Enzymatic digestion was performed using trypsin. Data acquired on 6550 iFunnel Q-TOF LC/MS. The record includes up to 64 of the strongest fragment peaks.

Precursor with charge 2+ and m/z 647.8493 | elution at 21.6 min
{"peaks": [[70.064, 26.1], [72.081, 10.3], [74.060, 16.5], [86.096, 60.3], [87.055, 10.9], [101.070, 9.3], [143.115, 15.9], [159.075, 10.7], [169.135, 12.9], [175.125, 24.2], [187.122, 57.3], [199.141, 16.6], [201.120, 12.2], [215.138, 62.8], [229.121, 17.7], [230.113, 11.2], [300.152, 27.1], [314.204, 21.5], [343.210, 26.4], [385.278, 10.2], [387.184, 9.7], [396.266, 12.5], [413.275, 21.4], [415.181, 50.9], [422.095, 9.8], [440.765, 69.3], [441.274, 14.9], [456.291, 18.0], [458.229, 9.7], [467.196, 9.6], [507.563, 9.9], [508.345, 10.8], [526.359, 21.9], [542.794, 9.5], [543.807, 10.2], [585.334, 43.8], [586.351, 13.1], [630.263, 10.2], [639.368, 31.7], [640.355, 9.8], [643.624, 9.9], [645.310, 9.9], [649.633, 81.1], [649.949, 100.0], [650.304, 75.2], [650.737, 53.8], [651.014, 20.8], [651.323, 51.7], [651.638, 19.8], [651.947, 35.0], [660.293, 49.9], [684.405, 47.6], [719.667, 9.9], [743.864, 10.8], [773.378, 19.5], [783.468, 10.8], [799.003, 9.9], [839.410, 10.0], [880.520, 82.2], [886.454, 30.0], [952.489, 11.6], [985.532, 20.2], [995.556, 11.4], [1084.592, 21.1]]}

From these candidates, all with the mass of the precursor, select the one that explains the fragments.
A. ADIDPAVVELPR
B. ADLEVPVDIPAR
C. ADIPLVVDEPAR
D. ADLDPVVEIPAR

D, that is, ADLDPVVEIPAR.

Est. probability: 99%
Identified fragments:
  70.064 P immonium
  72.081 V immonium
  86.096 L/I immonium
  159.075 a2
  300.152 b3
  343.210 y3
  387.184 a4
  415.181 b4
  440.765 y8^2+
  456.291 y4
  585.334 y5
  684.405 y6
  783.468 y7
  839.410 b8
  880.520 y8
  952.489 b9
  995.556 y9